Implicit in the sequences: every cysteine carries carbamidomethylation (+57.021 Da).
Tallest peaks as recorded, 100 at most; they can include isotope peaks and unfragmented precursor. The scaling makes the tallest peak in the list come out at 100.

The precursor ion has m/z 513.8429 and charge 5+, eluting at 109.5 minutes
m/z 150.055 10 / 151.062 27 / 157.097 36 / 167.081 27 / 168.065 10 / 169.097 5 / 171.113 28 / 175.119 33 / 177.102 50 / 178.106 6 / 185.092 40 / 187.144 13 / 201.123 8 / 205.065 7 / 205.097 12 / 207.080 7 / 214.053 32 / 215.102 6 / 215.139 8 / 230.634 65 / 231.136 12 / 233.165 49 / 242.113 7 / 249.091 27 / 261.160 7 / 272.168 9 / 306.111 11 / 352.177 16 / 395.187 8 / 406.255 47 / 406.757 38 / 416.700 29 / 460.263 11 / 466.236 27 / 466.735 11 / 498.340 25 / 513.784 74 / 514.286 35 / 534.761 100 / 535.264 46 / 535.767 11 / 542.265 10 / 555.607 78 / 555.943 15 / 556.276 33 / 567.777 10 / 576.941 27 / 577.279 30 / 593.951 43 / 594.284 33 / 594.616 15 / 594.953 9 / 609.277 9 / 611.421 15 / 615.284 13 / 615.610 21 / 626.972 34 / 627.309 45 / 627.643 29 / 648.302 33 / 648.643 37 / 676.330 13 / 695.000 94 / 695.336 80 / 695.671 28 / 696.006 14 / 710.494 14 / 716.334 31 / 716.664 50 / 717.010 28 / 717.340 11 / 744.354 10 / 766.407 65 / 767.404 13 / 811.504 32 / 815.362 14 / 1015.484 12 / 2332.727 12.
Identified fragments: 175.119 y1 +R | 460.263 y3 +RE | 230.634 y3^2+ | 352.177 y5^2+ +QD | 416.700 y6^2+ +E | 466.236 y7^2+ +V | 534.761 y8^2+ +H | 395.187 y9^3+ +D | 576.941 y13^3+ | 615.284 y14^3+ +D | 648.302 y15^3+ +V | 716.334 y17^3+ +GF | 171.113 b2 +GI | 627.309 b11^2+ | 815.362 y6-17 | 306.111 internal TM[Oxidation]G | 231.136 y3^2+ 13C | 466.735 y7^2+ 13C | 535.264 y8^2+ 13C | 535.767 y8^2+ 13C2 | 577.279 y13^3+ 13C | 716.664 y17^3+ 13C
Proposed peptide: GITM[Oxidation]GFVDLM[Oxidation]REDHVEQDRER [99%]
Explained intensity: 31%

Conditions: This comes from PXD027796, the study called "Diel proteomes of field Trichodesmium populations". Experimental condition: organism: Trichodesmium; material: colonies of mixed morphology; setting: open ocean surface, subtropical Atlantic; extract: SDS protein extract, tryptic digest. The digest was prepared with trypsin. MS instrument: Q Exactive HF.